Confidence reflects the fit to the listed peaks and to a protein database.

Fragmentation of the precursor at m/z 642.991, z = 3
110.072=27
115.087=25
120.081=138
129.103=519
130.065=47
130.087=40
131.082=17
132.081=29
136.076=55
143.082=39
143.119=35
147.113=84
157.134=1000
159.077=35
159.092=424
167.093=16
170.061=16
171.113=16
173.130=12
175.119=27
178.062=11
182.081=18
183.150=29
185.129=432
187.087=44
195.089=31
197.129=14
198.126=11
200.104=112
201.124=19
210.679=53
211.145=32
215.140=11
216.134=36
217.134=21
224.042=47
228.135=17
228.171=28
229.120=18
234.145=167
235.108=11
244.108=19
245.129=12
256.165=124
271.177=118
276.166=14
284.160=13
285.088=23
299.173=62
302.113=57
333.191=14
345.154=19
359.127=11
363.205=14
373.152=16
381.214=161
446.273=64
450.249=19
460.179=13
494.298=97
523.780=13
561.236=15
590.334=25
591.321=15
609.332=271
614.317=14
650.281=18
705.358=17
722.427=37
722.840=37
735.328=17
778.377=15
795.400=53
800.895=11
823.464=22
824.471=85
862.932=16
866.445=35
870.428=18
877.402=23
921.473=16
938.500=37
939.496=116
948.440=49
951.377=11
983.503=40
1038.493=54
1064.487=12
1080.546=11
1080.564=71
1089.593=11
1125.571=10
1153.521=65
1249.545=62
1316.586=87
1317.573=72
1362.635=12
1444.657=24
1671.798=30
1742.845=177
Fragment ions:
147.113  y1+
234.145  y2+
381.214  y3+
494.298  y4+
609.332  y5+
795.400  y6+
866.445  y7+
1038.493  y9+
1153.521  y10+
1316.586  y11+
1444.657  y12+
722.840  y12++
800.895  y14++
1671.798  y15+
1742.845  y16+
185.129  b2+
256.165  b3+
129.103  y1-H2O+
130.087  y1-NH3+
216.134  y2-H2O+
363.205  y3-H2O+
591.321  y5-H2O+
778.377  y6-NH3+
650.281  y11-NH3++
862.932  y16-H2O++
157.134  a2+
228.171  a3+
115.087  internal-AA-CO
143.082  internal-AA
200.104  internal-AAG
201.124  internal-DI-CO
228.135  internal-AGV
229.120  internal-DI
235.108  internal-FS
299.173  internal-AAGV
302.113  internal-WD
373.152  internal-DAW
120.081  imm(F)
136.076  imm(Y)
159.092  imm(W)
Sequence: AIAAGVKYDGDAWDIFSK
P(correct): 0.99
PTMs: none | Theoretical neutral mass: 1925.9523 Da | Explained intensity: 72% | Backbone bonds with an ion: 14 of 17 | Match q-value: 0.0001 | Order not shown by the fragments: A1-I2, G5-V6, G10-D11

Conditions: Species of origin: Bacillus subtilis subsp. subtilis str. 168. Sample conditions: strain: 168. The digest was prepared with trypsin. Tandem mass spectra were obtained on Q Exactive.